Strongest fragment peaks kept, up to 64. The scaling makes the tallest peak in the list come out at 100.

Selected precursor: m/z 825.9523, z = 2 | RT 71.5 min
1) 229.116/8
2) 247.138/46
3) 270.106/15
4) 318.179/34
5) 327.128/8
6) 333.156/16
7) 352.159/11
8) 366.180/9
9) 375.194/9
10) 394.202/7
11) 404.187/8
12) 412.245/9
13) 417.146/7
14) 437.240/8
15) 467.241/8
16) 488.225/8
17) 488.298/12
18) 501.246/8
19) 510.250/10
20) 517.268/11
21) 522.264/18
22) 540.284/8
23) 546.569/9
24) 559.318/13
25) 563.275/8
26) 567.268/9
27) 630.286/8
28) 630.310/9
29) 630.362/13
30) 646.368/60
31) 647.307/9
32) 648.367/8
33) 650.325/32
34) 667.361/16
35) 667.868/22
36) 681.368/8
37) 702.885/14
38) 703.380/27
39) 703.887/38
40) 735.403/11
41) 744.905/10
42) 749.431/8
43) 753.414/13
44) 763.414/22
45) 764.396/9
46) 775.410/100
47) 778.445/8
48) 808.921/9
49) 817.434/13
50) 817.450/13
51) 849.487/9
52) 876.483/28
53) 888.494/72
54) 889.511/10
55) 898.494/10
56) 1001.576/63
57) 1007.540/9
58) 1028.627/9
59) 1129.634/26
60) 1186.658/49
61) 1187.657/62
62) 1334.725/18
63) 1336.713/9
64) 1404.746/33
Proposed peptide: FVAFGQLIEGTEVLK, 99%
Molecular formula: C78H123N17O22
Calculated mass: 1649.9029 Da
Precursor error: -7.8 ppm
Matched intensity: 61%
Cleavages seen: 9 of 14
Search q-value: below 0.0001
Neutral mass: 1649.890 Da
Stretches of unproven order: F1-V2, G10-T11, E12-K15
Matched peaks:
1) 229.116/8 = internal EV
2) 247.138/46 = b2
3) 270.106/15 = n/a
4) 318.179/34 = b3
5) 327.128/8 = n/a
6) 333.156/16 = n/a
7) 352.159/11 = n/a
8) 366.180/9 = n/a
9) 375.194/9 = n/a
10) 394.202/7 = n/a
11) 404.187/8 = internal AFGQ
12) 412.245/9 = n/a
13) 417.146/7 = n/a
14) 437.240/8 = n/a
15) 467.241/8 = n/a
16) 488.225/8 = n/a
17) 488.298/12 = y4
18) 501.246/8 = n/a
19) 510.250/10 = n/a
20) 517.268/11 = n/a
21) 522.264/18 = b5
22) 540.284/8 = n/a
23) 546.569/9 = n/a
24) 559.318/13 = n/a
25) 563.275/8 = n/a
26) 567.268/9 = n/a
27) 630.286/8 = n/a
28) 630.310/9 = n/a
29) 630.362/13 = n/a
30) 646.368/60 = y6
31) 647.307/9 = n/a
32) 648.367/8 = n/a
33) 650.325/32 = b6
34) 667.361/16 = y12++
35) 667.868/22 = y12++ isotope
36) 681.368/8 = n/a
37) 702.885/14 = y13++
38) 703.380/27 = n/a
39) 703.887/38 = n/a
40) 735.403/11 = n/a
41) 744.905/10 = n/a
42) 749.431/8 = n/a
43) 753.414/13 = n/a
44) 763.414/22 = b7
45) 764.396/9 = n/a
46) 775.410/100 = y7
47) 778.445/8 = n/a
48) 808.921/9 = n/a
49) 817.434/13 = n/a
50) 817.450/13 = precursor-NH3++
51) 849.487/9 = n/a
52) 876.483/28 = b8
53) 888.494/72 = y8
54) 889.511/10 = n/a
55) 898.494/10 = n/a
56) 1001.576/63 = y9
57) 1007.540/9 = n/a
58) 1028.627/9 = n/a
59) 1129.634/26 = y10
60) 1186.658/49 = y11
61) 1187.657/62 = y11 isotope
62) 1334.725/18 = n/a
63) 1336.713/9 = n/a
64) 1404.746/33 = y13

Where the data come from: Conditions of this sample: organism: Macaca fascicularis; material: sperm. Digested with trypsin. The measurements were made on timsTOF Pro.